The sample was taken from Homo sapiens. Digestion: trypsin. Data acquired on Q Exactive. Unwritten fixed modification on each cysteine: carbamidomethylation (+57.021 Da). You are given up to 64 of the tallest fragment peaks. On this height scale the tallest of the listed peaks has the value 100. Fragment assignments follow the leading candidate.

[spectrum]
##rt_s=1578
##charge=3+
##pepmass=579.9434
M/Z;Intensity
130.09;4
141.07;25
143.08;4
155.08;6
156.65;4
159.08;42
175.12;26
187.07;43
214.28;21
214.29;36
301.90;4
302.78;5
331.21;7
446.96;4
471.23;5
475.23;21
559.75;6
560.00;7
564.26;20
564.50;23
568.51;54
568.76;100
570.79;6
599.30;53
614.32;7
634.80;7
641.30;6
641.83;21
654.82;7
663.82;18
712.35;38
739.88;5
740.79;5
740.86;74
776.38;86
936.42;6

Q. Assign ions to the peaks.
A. 175.12 = y1, 331.21 = y3, 614.32 = y6, 570.79 = y11(2+), 599.30 = y12(2+), 663.82 = y13(2+), 712.35 = y14(2+), 740.86 = y15(2+), 776.38 = y16(2+), 187.07 = b2, 654.82 = y13-H2O(2+), 159.08 = a2, 155.08 = int. GP

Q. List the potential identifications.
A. {"GEAGPQ[Deamidated]GPRGSEGPQ[Deamidated]GVR": 0.99}